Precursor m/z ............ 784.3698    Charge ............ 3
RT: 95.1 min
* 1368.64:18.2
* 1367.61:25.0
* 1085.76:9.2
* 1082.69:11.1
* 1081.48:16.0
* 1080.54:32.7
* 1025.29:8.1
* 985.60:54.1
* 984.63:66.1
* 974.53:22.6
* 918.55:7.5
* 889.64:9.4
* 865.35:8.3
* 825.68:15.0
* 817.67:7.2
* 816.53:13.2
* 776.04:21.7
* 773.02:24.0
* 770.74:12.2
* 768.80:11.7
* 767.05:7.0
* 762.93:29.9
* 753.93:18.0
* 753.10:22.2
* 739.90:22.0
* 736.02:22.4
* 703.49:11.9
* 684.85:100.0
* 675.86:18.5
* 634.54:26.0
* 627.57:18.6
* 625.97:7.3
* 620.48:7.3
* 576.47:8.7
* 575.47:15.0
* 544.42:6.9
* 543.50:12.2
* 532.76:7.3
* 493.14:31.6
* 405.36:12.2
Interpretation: [TMT6plex]-C[Carbamidomethyl]QEGC[Carbamidomethyl]SEWTPALQGLTER
Reliability: very likely, 90%
Could also be: nothing close
Formula: C95[13C]4H156N27[15N]O34S2; Explained intensity: 38%; Bond coverage: 7 of 17; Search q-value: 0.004; Taxon: Mus musculus; Precursor neutral mass: 2350.088 Da; Peptide ends: one end was not made by the enzyme; Order not fixed by the main ion series: C1-E7, P10-A11, G14-L15, T16-R18
Assigned peaks: 405.36 = y3, 575.47 = y5, 703.49 = y6, 816.53 = y7, 984.63 = y9, 493.14 = y9++, 1085.76 = y10, 543.50 = y10++, 1080.54 = b7, 1367.61 = b9, 768.80 = b11++, 627.57 = y11-H2O++, 817.67 = y7 isotope, 1081.48 = b7 isotope, 1368.64 = b9 isotope

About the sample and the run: The sample was sourced from Mus musculus. The sample: strain: Diversity Outbred; material: heart; mixed in run: 10 mice of ages 6, 12 and 18 months, both sexes. Digest: trypsin. Run on Orbitrap Fusion, fragmented with CID. Fragments were measured at unit resolution, so match them within 0.5 m/z.